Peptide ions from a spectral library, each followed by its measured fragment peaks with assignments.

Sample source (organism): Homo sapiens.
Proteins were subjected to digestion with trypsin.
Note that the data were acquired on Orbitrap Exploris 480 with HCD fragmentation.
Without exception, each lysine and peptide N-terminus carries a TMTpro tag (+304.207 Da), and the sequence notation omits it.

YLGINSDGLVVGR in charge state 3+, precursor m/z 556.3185
mz[110.071] = 19
mz[112.087] = 2 imm(R-NH3)
mz[112.112] = 3
mz[115.087] = 3
mz[120.081] = 100
mz[136.076] = 17 imm(Y)
mz[143.118] = 5
mz[155.082] = 3
mz[157.061] = 2
mz[158.093] = 4 y(1)-NH3
mz[159.092] = 2
mz[167.082] = 4
mz[171.113] = 2
mz[175.119] = 14 y(1)
mz[183.149] = 2
mz[197.128] = 2
mz[211.145] = 2
mz[215.114] = 3 y(2)-NH3
mz[215.139] = 4
mz[221.128] = 3
mz[226.156] = 2
mz[226.664] = 3
mz[230.161] = 2
mz[230.170] = 14
mz[232.141] = 6 y(2)
mz[233.165] = 4
mz[233.180] = 6
mz[243.134] = 3
mz[249.124] = 2
mz[254.150] = 3
mz[261.124] = 2
mz[270.181] = 2 GLV internal
mz[286.139] = 2 DGL internal
mz[304.230] = 2
mz[305.215] = 29 intact tag
mz[308.685] = 3
mz[314.181] = 2 y(3)-NH3
mz[323.226] = 5
mz[331.209] = 7 y(3)
mz[348.256] = 2
mz[350.204] = 4
mz[359.209] = 4
mz[388.288] = 16
mz[404.283] = 3
mz[405.314] = 2
mz[418.299] = 3
mz[420.241] = 27
mz[430.277] = 12 y(4)
mz[440.284] = 7 a(1)
mz[442.314] = 3
mz[449.268] = 4
mz[450.317] = 2
mz[451.320] = 28
mz[461.304] = 2
mz[468.277] = 17 b(1)
mz[476.324] = 3
mz[505.332] = 3
mz[506.344] = 3
mz[508.342] = 3
mz[519.012] = 2
mz[531.383] = 2
mz[533.326] = 15
mz[549.861] = 6
mz[552.367] = 8
mz[562.024] = 4
mz[581.362] = 11 b(2)
mz[590.349] = 2
mz[600.383] = 16 y(6)
mz[606.380] = 2
mz[614.382] = 5
mz[616.362] = 14
mz[617.296] = 2
mz[634.373] = 13
mz[638.383] = 30 b(3)
mz[669.427] = 2
mz[670.923] = 3
mz[673.385] = 2
mz[691.395] = 4
mz[707.425] = 4
mz[715.410] = 5 y(7)
mz[717.410] = 26
mz[723.480] = 3
mz[727.500] = 2
mz[735.421] = 16
mz[751.468] = 6 b(4)
mz[765.478] = 2
mz[802.441] = 4 y(8)
mz[813.425] = 2
mz[854.498] = 2
mz[864.479] = 5
mz[882.488] = 7
mz[916.486] = 4 y(9)
mz[937.580] = 2
mz[938.576] = 3
mz[942.593] = 2
mz[943.594] = 3
mz[952.540] = 2 b(6)
mz[955.548] = 2
mz[1067.625] = 2
mz[1072.637] = 2
Reliability: 99%

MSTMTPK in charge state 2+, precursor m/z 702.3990
mz[110.071] = 67
mz[112.087] = 23
mz[115.087] = 13
mz[116.071] = 10
mz[120.081] = 22
mz[136.076] = 30
mz[152.057] = 9
mz[157.108] = 12
mz[158.093] = 24
mz[166.965] = 10
mz[169.134] = 32
mz[173.149] = 10
mz[175.119] = 100
mz[179.170] = 7
mz[185.092] = 13
mz[193.097] = 7
mz[194.428] = 8
mz[197.869] = 7
mz[201.123] = 7
mz[212.103] = 15
mz[212.140] = 8
mz[217.137] = 19
mz[224.901] = 7
mz[226.118] = 16
mz[226.664] = 17
mz[228.666] = 7
mz[229.130] = 11
mz[230.125] = 8
mz[230.170] = 75
mz[232.141] = 10
mz[232.177] = 9
mz[232.941] = 8
mz[233.181] = 23
mz[305.214] = 86 intact tag
mz[306.160] = 10
mz[323.225] = 15
mz[333.929] = 7
mz[337.531] = 7
mz[348.256] = 7
mz[370.211] = 8
mz[385.177] = 7
mz[388.288] = 36
mz[390.132] = 7
mz[393.254] = 10
mz[404.283] = 7
mz[406.261] = 8
mz[408.260] = 38 a(1)
mz[416.721] = 7
mz[418.298] = 10
mz[436.255] = 53 b(1)
mz[439.221] = 7
mz[443.235] = 12
mz[451.319] = 47 y(1)
mz[502.341] = 6
mz[519.272] = 9
mz[523.286] = 15 b(2)
mz[527.073] = 7
mz[547.371] = 7
mz[548.372] = 86 y(2)
mz[565.361] = 13
mz[596.343] = 7 a(3)
mz[624.333] = 20 b(3)
mz[645.351] = 7
mz[649.346] = 11
mz[649.420] = 9 y(3)
mz[653.065] = 8
mz[658.329] = 8
mz[661.364] = 10
mz[667.358] = 15
mz[684.346] = 13
mz[727.377] = 7 a(4)
mz[737.373] = 9
mz[742.442] = 15
mz[755.373] = 26 b(4)
mz[802.380] = 8
mz[814.427] = 9
mz[844.852] = 7
mz[856.423] = 17 b(5)
mz[885.466] = 10
mz[934.127] = 8
mz[956.502] = 9
mz[967.554] = 12
mz[968.550] = 17
mz[971.388] = 8
mz[998.474] = 10
mz[1085.536] = 8
mz[1225.571] = 13
mz[1230.590] = 10
mz[1231.590] = 12
mz[1242.593] = 28
mz[1243.583] = 49
mz[1246.598] = 42
mz[1248.599] = 53
mz[1355.837] = 7
Reliability: 99%